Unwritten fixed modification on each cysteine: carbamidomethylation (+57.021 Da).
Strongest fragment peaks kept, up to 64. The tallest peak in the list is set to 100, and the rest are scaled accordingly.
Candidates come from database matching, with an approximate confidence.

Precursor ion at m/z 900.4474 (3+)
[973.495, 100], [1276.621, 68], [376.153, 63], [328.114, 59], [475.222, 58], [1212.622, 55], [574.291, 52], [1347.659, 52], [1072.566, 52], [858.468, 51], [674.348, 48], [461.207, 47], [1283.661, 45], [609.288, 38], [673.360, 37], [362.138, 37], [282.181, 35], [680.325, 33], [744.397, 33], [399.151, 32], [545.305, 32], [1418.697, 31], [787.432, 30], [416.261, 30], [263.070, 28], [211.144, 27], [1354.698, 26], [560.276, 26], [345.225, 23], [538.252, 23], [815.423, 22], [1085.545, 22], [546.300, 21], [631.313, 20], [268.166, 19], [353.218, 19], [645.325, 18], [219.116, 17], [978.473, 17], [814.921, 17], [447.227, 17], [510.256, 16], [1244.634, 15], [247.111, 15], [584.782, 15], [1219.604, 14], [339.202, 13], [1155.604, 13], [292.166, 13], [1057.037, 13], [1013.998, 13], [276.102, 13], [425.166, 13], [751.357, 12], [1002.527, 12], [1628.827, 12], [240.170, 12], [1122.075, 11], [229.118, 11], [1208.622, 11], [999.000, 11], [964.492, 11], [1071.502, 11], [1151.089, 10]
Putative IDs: {"IDM(ox)VVVAPDDPLAAGM(ox)VDALEEAGIR": "99%"}
Formula: C115H191N29O41S2
Monoisotopic mass: 2698.3194 Da
Error: +0.4 ppm
Explained intensity: 83%
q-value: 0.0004
Protein: Phosphoribosylamine--glycine ligase (purD, A3DEU8)
Organism: Acetivibrio thermocellus
Precursor neutral mass: 2698.320 Da
Residues whose order the peaks leave open: I1-D2, P8-D10, P11-L12, G24-R26
Fragment matches:
[973.495, 100] = y(9), [1276.621, 68] = y(12), [376.153, 63] = b(3), [328.114, 59] = internal PDD, [475.222, 58] = b(4), [1212.622, 55] = y(12)-CH4SO, [574.291, 52] = b(5), [1347.659, 52] = y(13), [1072.566, 52] = y(10), [858.468, 51] = y(8), [674.348, 48] = y(6), [461.207, 47] = internal DM(ox)VV, [1283.661, 45] = y(13)-CH4SO, [609.288, 38] = internal PDDPLA, [673.360, 37] = b(6), [362.138, 37] = internal DM(ox)V, [282.181, 35] = internal PLA, [680.325, 33] = unassigned, [744.397, 33] = b(7), [399.151, 32] = internal APDD, [545.305, 32] = y(5), [1418.697, 31] = y(14), [787.432, 30] = y(7), [416.261, 30] = y(4), [263.070, 28] = internal DM(ox), [211.144, 27] = internal PL, [1354.698, 26] = y(14)-CH4SO, [560.276, 26] = unassigned, [345.225, 23] = y(3), [538.252, 23] = internal PDDPL, [815.423, 22] = y(16)²⁺ M+1, [1085.545, 22] = unassigned, [546.300, 21] = a(5), [631.313, 20] = unassigned, [268.166, 19] = internal VAP, [353.218, 19] = internal PLAA, [645.325, 18] = unassigned, [219.116, 17] = internal M(ox)V-CO, [978.473, 17] = y(19)²⁺, [814.921, 17] = y(16)²⁺, [447.227, 17] = a(4), [510.256, 16] = unassigned, [1244.634, 15] = unassigned, [247.111, 15] = internal M(ox)V, [584.782, 15] = unassigned, [1219.604, 14] = y(11), [339.202, 13] = unassigned, [1155.604, 13] = y(11)-CH4SO, [292.166, 13] = unassigned, [1057.037, 13] = unassigned, [1013.998, 13] = y(20)²⁺, [276.102, 13] = internal AGM(ox), [425.166, 13] = internal PDDP, [751.357, 12] = unassigned, [1002.527, 12] = unassigned, [1628.827, 12] = y(16), [240.170, 12] = unassigned, [1122.075, 11] = unassigned, [229.118, 11] = b(2), [1208.622, 11] = unassigned, [999.000, 11] = unassigned, [964.492, 11] = unassigned, [1071.502, 11] = b(10), [1151.089, 10] = unassigned

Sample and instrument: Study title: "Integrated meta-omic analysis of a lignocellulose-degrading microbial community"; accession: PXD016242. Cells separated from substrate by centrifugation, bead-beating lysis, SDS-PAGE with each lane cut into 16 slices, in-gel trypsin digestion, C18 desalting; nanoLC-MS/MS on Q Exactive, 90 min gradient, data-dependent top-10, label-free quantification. The sample: organism: SEM1b microbial consortium (Ruminiclostridium thermocellum, Coprothermobacter proteolyticus, Methanothermobacter thermautotrophicus and others); material: cells from culture; medium: spruce cellulose medium; time: 38 h. The enzyme used for digestion was trypsin. Instrument: Q Exactive (fragmentation by HCD).